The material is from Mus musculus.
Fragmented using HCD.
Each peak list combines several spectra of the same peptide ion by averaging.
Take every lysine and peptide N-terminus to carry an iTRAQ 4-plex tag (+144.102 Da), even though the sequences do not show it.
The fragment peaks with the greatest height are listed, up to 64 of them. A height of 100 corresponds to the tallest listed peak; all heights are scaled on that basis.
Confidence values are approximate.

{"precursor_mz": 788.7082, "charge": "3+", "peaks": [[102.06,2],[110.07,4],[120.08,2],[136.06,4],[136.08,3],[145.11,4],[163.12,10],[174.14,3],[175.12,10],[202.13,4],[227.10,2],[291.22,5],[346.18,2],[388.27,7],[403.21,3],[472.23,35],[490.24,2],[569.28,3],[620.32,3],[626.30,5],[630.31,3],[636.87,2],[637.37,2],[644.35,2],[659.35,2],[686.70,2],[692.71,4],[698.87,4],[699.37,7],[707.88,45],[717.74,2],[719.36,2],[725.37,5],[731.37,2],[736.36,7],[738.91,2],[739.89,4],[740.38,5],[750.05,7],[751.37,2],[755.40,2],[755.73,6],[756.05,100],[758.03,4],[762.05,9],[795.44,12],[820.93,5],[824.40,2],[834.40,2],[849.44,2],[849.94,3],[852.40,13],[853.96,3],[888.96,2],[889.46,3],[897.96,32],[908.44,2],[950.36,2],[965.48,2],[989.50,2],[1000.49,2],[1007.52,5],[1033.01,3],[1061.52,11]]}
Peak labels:
Imm-E 102.06
Imm-Y 136.08
tag ion 145.11
a1 174.14
y1 175.12
b1 202.13
int(PE) 227.10
b3 346.18
b4 403.21
b5-H3PO4 472.23
b6-H3PO4 569.28
int(PPGRPD) 620.32
b7-H3PO4 626.30
b13-H3PO4^2 630.31
y12^2 659.35
y13-H2O^2 698.87
y13-NH3^2 699.37
y13^2 707.88
b15-H3PO4^2 736.36
precursor-H3PO4^3 756.05
y7 795.44
y15^2 820.93
y16^2 849.44
y16^2 isotope 849.94
b9-H3PO4 852.40
y17-H2O^2 888.96
y17-NH3^2 889.46
y17^2 897.96
b19-H3PO4^2 908.44
y9-H2O 989.50
y9 1007.52
y21-H3PO4^2 1033.01
Proposed peptide: GSGGS(+79.97)PGPEPPGRPDGSSLLYR (0.99)
Calculated monoisotopic mass: 2363.1029 Da; Protein's organism: Mus musculus